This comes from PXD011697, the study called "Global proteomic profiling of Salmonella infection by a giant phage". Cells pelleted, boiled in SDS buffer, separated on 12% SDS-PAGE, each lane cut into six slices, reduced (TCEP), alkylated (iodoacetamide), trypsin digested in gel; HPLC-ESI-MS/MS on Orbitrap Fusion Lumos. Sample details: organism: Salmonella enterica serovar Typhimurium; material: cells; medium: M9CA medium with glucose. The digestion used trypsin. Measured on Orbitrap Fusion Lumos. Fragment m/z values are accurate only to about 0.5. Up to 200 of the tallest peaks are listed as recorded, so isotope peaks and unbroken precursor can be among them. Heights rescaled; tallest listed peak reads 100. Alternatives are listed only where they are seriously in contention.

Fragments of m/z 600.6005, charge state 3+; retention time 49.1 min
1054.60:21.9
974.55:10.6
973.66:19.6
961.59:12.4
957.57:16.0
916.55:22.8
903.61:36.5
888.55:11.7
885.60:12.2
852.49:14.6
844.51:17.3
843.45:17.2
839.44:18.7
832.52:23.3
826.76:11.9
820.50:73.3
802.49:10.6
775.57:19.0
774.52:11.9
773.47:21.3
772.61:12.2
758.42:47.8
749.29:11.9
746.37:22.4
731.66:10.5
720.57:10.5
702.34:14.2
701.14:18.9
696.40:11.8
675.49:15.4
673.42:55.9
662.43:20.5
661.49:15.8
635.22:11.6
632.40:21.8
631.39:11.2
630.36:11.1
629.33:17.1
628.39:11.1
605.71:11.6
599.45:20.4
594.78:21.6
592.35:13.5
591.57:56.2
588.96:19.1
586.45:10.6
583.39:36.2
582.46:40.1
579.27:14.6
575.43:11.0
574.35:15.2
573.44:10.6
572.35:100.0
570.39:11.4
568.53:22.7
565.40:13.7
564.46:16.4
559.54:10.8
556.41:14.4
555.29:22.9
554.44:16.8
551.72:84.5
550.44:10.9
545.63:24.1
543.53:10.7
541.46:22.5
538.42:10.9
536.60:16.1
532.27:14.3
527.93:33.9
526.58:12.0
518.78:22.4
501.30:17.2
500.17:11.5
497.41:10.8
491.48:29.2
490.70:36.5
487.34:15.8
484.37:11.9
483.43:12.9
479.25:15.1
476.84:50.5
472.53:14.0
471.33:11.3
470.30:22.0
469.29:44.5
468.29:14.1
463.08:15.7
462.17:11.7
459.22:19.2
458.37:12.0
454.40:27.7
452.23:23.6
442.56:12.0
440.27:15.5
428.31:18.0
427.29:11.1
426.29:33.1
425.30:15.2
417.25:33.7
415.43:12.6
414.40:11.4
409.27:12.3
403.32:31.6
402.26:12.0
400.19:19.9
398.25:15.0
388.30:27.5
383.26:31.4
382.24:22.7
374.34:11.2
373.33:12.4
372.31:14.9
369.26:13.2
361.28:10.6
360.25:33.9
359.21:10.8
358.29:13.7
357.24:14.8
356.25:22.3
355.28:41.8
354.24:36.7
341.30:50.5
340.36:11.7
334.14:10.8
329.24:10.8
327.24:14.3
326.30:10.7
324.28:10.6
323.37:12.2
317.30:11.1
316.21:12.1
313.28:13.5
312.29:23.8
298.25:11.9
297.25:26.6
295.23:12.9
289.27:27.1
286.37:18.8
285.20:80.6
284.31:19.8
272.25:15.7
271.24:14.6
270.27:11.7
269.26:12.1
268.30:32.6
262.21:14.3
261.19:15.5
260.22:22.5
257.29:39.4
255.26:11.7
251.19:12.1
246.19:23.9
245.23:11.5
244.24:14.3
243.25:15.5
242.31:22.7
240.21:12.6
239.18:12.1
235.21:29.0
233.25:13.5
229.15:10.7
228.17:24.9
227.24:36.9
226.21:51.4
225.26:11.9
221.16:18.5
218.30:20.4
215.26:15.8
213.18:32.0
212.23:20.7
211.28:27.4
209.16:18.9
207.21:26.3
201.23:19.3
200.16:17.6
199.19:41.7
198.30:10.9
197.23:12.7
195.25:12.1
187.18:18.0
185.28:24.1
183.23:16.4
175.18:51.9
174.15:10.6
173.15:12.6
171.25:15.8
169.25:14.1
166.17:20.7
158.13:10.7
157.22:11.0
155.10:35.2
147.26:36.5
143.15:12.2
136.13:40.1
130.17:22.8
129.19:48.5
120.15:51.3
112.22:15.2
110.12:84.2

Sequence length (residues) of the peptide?
The peptide is 14 residues long.

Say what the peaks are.
110.12 [immonium H] | 120.15 [immonium F] | 175.18 [y1] | 246.19 [y2] | 257.29 [a2] | 285.20 [b2] | 360.25 [y3] | 361.28 [y3 13C] | 382.24 [b3-H2O] | 400.19 [b3] | 479.25 [y8^2] | 490.70 [b7^2] | 527.93 [y9^2] | 551.72 [y13^3] | 564.46 [b8^2] | 572.35 [y5] | 573.44 [y5 13C] | 673.42 [y6] | 746.37 [b5] | 758.42 [y12^2] | 820.50 [y7] | 843.45 [b6] | 957.57 [y8] | 1054.60 [y9]

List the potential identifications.
* FHDW(+31.99)QPHFTPDNAR (0.90)

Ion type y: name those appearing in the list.
y1, y2, y3, y5, y6, y7, y8, y9, y12 and y13.

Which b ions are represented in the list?
b2, b3, b5, b6, b7 and b8.

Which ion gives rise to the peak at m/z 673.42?
m/z 673.42 is assigned as y6, that is, the last 6 residues (TPDNAR), charge 1+.